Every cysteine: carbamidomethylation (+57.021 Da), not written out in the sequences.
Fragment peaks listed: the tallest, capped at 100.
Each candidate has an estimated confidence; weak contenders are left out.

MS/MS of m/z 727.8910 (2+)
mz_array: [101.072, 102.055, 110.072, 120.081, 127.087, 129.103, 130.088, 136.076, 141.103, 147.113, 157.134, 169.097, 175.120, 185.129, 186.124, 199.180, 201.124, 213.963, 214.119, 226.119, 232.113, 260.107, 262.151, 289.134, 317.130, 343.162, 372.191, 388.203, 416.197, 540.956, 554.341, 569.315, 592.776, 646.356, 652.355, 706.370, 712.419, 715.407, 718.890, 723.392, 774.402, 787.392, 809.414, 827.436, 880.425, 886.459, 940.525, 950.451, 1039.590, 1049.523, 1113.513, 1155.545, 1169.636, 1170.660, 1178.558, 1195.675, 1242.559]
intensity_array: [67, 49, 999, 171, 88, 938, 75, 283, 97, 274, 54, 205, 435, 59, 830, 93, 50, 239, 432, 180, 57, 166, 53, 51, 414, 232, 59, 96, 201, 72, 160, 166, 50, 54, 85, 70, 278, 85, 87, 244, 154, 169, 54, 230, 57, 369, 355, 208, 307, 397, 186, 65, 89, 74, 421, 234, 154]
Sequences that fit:
  VCGVVIDSAPGKPR - 99%
PTMs: only the fixed ones
Monoisotopic mass: 1453.7711 Da
Cleavages seen: 8 of 13
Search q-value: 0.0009
Protein match: Transmembrane protein 53 (DPMN_192634, A0A9D3Y6P1)
Measured neutral mass: 1453.767 Da
Order taken from the database: V1-C2, S8-A9, P10-P13
What each peak is:
175.120  y1
226.119  int. APG
232.113  a2
260.107  b2
289.134  a3
317.130  b3
388.203  a4
416.197  b4
554.341  y5
712.419  y7
718.890  precursor-H2O(2+)
827.436  y8
940.525  y9
1039.590  y10
1195.675  y12

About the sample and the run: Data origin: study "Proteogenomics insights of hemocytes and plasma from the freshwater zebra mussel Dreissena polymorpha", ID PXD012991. The sample is from Dreissena polymorpha. Digestion enzyme: trypsin. Mass spectrometer used: Q Exactive.